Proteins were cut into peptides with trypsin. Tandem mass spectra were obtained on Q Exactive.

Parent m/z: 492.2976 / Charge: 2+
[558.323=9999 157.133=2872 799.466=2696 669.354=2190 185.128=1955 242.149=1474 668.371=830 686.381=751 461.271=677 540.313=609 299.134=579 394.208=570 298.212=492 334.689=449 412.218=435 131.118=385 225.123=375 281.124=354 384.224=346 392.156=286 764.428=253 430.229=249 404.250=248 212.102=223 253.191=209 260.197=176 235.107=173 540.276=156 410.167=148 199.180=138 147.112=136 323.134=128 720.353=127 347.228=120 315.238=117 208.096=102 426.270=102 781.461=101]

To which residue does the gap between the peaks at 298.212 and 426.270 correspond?
The separation is 128.058, consistent with glutamine (Q) at residue mass 128.059.

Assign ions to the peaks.
147.112: y1 +K | 260.197: y2 +I | 347.228: y3 +S | 404.250: y4 +G | 461.271: y5 +G | 558.323: y6 +P | 686.381: y7 +Q | 799.466: y8 +I | 185.128: b2 +AI | 298.212: b3 +I | 426.270: b4 +Q | 540.313: y6-H2O | 668.371: y7-H2O | 669.354: y7-NH3 | 334.689: y7-H2O++ | 781.461: y8-H2O | 157.133: a2 | 212.102: int PGG | 242.149: int IQ | 299.134: int PGGS | 412.218: int PGGSI

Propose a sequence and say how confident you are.
AIIQPGGSIK
Assignment confidence: very high

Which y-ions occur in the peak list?
y1, y2, y3, y4, y5, y6, y7 and y8.